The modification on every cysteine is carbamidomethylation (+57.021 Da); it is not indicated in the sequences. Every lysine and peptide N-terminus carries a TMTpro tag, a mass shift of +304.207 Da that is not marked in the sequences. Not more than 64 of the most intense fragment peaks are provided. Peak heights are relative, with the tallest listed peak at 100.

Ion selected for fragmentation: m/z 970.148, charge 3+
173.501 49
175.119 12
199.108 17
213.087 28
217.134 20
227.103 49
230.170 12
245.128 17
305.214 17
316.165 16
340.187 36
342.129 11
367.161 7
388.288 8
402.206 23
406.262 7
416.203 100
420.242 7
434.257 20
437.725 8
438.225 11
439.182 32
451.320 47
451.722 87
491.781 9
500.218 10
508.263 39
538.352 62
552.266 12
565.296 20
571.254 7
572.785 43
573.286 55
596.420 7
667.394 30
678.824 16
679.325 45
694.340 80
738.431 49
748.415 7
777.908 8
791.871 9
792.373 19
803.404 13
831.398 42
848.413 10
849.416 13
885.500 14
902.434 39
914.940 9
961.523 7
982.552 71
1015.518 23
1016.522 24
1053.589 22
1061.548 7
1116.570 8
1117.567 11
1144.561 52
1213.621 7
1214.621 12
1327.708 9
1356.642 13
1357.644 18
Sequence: EMEHALEPDPELCAPFAESK
Confidence: very high
Modifications: only the fixed ones
Formula: C115[13C]14H200N26[15N]4O41S2
Intensity explained: 82%
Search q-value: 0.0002
Measured neutral mass: 2907.422 Da
Residues the ladder does not order: P8-D9, P10-E11
Labelled peaks:
- 451.320: y1
- 538.352: y2
- 667.394: y3
- 738.431: y4
- 885.500: y5
- 982.552: y6
- 491.781: y6++
- 1053.589: y7
- 1213.621: y8
- 434.257: b1
- 565.296: b2
- 694.340: b3
- 831.398: b4
- 416.203: b4++
- 902.434: b5
- 451.722: b5++
- 1015.518: b6
- 508.263: b6++
- 1144.561: b7
- 572.785: b7++
- 1356.642: b9
- 678.824: b9++
- 791.871: b11++
- 848.413: b12++
- 406.262: a1
- 803.404: a4
- 1116.570: a7
- 199.108: EP-CO internal
- 213.087: PD internal
- 217.134: PF-CO internal
- 227.103: EP internal
- 245.128: PF internal
- 316.165: APF internal
- 340.187: LEP internal
- 342.129: EPD internal
- 439.182: EPDP internal
- 500.218: PELC internal
- 552.266: PDPEL internal
- 571.254: PELCA internal
- 305.214: cleaved tag
- 573.286: b7++ M+1
- 1016.522: b6 M+1
- 1357.644: b9 M+1

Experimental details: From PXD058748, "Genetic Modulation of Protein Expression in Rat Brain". The sample originates from Rattus norvegicus. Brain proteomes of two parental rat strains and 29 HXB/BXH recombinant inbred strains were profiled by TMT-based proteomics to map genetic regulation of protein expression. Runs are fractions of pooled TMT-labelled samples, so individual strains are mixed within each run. Conditions of this sample: material: whole brain. Proteolysis: trypsin. Which instrument and fragmentation? Orbitrap Fusion and HCD.